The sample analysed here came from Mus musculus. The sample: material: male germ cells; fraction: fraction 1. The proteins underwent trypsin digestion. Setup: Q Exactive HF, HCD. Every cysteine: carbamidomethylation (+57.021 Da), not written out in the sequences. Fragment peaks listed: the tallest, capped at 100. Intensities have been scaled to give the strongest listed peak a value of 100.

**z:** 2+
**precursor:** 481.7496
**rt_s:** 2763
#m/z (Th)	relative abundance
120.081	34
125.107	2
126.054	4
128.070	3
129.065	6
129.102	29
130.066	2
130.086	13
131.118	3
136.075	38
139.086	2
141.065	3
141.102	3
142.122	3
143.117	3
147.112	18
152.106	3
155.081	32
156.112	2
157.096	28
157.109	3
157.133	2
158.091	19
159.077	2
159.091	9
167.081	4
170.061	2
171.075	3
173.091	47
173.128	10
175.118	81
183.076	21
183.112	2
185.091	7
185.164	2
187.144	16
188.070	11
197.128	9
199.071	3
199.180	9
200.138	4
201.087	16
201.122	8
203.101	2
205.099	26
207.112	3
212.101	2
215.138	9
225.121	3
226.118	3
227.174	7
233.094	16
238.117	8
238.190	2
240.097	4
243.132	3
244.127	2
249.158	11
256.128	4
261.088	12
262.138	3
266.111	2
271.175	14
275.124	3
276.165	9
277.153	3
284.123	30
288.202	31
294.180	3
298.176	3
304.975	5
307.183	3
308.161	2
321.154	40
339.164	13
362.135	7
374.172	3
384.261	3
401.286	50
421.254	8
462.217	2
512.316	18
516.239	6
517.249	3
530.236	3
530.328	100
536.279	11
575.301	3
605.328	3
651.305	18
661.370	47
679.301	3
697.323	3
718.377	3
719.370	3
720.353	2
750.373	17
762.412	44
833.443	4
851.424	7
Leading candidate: EATMELLR
Estimated probability: 99%
Also possible: none
Formula: C40H71N11O14S | Theoretical neutral mass: 961.4903 Da | Precursor mass error: -5.8 ppm | Share of listed intensity explained: 53% | Backbone bonds with an ion: 6 of 7 | Precursor neutral mass: 961.485 Da
Labelled peaks:
- y1+, 175.12
- y2+, 288.20
- y3+, 401.29
- y4+, 530.33
- y5+, 661.37
- y6+, 762.41
- b2+, 201.09
- y1-H2O+, 157.11
- y1-NH3+, 158.09
- y2-NH3+, 271.18
- y3-NH3+, 384.26
- y4-H2O+, 512.32
- b2-H2O+, 183.08
- b3-H2O+, 284.12
- a2+, 173.09
- int. LL-CO, 199.18
- int. TM-CO, 205.10
- int. EL-CO, 215.14
- int. EL-H2O, 225.12
- int. LL, 227.17
- int. TM, 233.09
- int. EL, 243.13
- int. ME, 261.09
- int. TME, 362.14
- int. MEL, 374.17